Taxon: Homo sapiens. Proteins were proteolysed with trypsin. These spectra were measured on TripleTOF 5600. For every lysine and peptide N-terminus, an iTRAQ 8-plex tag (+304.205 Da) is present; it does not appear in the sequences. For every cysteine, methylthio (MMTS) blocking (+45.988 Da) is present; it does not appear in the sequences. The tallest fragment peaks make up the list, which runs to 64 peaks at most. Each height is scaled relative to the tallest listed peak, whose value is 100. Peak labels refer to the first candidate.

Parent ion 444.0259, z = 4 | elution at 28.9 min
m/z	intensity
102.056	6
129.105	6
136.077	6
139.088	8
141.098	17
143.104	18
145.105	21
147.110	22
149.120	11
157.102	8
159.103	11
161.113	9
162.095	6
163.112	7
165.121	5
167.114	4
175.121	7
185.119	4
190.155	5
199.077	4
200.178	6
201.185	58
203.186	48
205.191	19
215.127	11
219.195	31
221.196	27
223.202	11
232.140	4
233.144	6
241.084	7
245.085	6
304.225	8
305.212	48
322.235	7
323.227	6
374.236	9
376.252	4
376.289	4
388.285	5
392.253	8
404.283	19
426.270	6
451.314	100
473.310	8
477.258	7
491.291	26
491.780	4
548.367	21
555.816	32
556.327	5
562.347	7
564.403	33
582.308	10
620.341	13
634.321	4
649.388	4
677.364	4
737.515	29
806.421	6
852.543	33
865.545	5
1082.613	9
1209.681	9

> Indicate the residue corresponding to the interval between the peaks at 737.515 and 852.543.
The residue mass of aspartate (D) is 115.027, which matches the gap of 115.028.

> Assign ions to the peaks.
451.31 -> y1+ +K, 564.40 -> y2+ +L, 737.52 -> b1+ +K, 852.54 -> b2+ +D, 491.29 -> b3++ +E, 555.82 -> b4++ +E, 1209.68 -> b5+ +V, 102.06 -> imm. E, 305.21 -> cleaved tag

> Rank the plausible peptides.
KDEEVLK
Posterior probability: 99%

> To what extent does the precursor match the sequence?
m/z calculated: 444.0276. Resulting error: -3.8 ppm.

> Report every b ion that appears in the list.
b1, b2, b3, b4 and b5.

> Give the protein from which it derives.
ATP-dependent RNA helicase DDX39A (DDX39A, O00148), residues 155 to 161 (not unique: other genes encoding it, 1).

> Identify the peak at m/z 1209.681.
Peak at m/z 1209.681, assigned b5+: the first 5 residues (KDEEV), charge 1+.